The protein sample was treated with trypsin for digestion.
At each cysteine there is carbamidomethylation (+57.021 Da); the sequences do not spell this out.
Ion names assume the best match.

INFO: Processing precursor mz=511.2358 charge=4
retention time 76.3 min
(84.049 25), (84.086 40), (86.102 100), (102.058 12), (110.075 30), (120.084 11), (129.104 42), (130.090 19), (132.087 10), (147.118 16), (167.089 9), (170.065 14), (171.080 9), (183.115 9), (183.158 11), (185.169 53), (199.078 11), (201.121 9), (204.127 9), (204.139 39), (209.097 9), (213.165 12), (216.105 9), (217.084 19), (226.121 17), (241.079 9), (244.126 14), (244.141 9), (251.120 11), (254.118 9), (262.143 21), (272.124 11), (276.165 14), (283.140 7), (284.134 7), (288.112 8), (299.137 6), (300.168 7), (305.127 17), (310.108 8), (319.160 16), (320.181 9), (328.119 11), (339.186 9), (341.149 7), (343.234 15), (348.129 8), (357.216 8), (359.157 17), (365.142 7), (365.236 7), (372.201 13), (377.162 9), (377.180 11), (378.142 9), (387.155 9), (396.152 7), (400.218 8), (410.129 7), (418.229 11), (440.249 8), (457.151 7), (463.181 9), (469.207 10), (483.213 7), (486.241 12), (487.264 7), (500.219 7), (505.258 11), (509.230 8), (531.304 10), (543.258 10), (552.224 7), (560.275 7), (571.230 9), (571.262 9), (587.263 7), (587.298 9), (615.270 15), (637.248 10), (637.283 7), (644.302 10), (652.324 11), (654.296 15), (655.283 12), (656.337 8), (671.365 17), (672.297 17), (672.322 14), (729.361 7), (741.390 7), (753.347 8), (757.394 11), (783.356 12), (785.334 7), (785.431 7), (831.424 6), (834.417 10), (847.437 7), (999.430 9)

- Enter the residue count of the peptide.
  Residue count: 17.

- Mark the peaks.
  y2 +DK 262.143
y3 +D 377.162
y4 +K 505.258
y5 +F 652.324
y6 +M 783.356
y8 +SE 999.430
y8(2+) 500.219
b3 +TNR 372.201
b4 +N 486.241
b5 +E 615.270
b6 +G 672.297
y2-18 244.126
y3-18 359.157
b4-17 469.207
b5-18(2+) 299.137
b6-18 654.296
b6-17 655.283
a6 644.302

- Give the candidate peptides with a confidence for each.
  * TNRNEGIEESEMFKDDK [confident, 99%]

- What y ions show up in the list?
  y2, y3, y4, y5, y6 and y8.

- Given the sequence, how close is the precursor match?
  +4.0 ppm, based on a calculated m/z of 511.2337.